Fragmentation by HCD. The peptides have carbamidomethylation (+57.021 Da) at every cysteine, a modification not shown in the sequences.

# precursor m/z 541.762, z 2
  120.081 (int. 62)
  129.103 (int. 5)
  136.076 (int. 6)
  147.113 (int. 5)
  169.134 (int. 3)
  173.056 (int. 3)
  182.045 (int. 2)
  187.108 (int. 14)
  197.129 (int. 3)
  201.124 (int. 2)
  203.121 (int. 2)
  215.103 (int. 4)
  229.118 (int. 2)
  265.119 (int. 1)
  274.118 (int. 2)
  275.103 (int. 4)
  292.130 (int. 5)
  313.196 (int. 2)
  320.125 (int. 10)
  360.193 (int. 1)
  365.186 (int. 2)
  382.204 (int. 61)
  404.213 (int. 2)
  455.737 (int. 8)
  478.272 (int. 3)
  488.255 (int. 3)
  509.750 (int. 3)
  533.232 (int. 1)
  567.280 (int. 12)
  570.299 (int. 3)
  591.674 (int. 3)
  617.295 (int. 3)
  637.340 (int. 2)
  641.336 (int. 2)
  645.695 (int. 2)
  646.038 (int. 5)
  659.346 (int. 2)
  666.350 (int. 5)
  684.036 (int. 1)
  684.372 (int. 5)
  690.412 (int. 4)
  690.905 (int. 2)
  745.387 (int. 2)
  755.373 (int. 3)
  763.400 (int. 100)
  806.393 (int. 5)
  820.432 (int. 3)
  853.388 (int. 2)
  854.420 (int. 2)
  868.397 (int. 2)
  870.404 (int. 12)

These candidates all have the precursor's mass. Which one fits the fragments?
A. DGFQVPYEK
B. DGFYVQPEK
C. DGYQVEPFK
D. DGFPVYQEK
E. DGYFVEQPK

Option D. Matching b and y ions: 6 for A, 6 for B, 3 for C, 9 for D and 3 for E.

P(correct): 0.99
Peak labels: 147.113 is y(1), 404.213 is y(3), 567.280 is y(4), 666.350 is y(5), 763.400 is y(6), 382.204 is y(6)^2, 455.737 is y(7)^2, 173.056 is b(2), 320.125 is b(3), 129.103 is y(1)-H2O, 745.387 is y(6)-H2O, 292.130 is a(3), 169.134 is internal-PV-CO, 197.129 is internal-PV, 360.193 is internal-PVY, 488.255 is internal-PVYQ, 617.295 is internal-PVYQE, 120.081 is imm F, 136.076 is imm Y